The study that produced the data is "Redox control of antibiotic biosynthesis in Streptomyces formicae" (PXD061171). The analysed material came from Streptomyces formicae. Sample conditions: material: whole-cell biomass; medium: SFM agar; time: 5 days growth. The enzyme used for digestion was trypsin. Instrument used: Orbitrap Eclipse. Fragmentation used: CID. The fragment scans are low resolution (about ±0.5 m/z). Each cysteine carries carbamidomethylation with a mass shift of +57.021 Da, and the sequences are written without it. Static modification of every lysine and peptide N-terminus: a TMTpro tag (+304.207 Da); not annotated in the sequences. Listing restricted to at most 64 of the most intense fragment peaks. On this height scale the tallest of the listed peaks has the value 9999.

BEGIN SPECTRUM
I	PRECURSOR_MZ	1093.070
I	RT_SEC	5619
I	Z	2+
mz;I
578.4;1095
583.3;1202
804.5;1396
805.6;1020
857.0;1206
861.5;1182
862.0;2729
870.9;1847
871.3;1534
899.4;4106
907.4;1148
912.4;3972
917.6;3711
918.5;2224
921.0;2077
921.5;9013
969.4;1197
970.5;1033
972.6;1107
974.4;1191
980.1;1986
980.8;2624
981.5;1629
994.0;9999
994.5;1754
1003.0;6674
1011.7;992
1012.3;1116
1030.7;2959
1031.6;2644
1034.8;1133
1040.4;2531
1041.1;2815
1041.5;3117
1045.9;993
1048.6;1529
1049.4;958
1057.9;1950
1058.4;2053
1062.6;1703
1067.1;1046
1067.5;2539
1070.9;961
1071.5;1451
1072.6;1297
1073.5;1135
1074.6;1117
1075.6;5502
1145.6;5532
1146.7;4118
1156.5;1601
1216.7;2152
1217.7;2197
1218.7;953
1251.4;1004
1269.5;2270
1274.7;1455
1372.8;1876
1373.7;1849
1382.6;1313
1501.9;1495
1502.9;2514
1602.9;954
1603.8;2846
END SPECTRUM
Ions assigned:
ion	m/z
y4	583.3
y7 +VET	912.4
y8 +G	969.4
y9 +A	1040.4
b5	804.5
b6 +L	917.6
b7 +L	1030.7
b8 +D	1145.6
b9 +A	1216.7
b11 +GV	1372.8
b12 +E	1501.9
b13 +T	1602.9
b15^2 +HT	921.5
b3 or y10^2	578.4
b6+i	918.5
b8+i	1146.7
b11+i	1373.7
Top candidate: SGELLLLDAGVETHTYY
ID confidence: high, 99%
Alternative assignments: none in contention
Modified residues: only the fixed ones | Monoisotopic mass: 2184.1275 Da | Explained intensity: 33% | Organism: Streptomyces formicae | Peptide ends: one end was not made by the enzyme